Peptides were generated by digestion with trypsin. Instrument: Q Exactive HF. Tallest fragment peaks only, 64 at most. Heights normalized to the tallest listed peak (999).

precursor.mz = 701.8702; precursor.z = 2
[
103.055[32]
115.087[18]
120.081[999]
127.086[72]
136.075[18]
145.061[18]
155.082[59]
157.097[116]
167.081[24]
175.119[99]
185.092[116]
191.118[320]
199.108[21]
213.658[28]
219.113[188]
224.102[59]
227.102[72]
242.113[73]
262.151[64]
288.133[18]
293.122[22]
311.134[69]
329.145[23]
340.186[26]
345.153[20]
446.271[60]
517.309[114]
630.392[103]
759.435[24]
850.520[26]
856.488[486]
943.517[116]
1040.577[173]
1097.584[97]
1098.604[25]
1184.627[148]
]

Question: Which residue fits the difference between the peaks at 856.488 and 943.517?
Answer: Between the peaks lies a gap of 87.029, matching serine (S), for which the residue mass is 87.032.

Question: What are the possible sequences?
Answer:
#1 FASGPSPELAALSR, probability 0.99

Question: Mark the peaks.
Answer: Imm-F (120.081), y8 (856.488), a2 (191.118), b2 (219.113), y10 (1040.577), y12 (1184.627), internal-PS (185.092), y9 (943.517), internal-PS-CO (157.097), y5 (517.309), y6 (630.392), y1 (175.119), y11 (1097.584), internal-SGP (242.113), internal-PE (227.102), internal-GP-CO (127.086), y2 (262.151), y4 (446.271), internal-SGP-H2O (224.102), internal-GP (155.082), internal-PEL (340.186), y7 (759.435), internal-PS-H2O (167.081), internal-SGPS (329.145), internal-PE-CO (199.108), b4-H2O (345.153), internal-SG (145.061), b3-H2O (288.133)

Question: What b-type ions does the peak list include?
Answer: b2.

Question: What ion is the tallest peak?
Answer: m/z 120.081 is identified as Imm-F, representing the immonium ion of phenylalanine.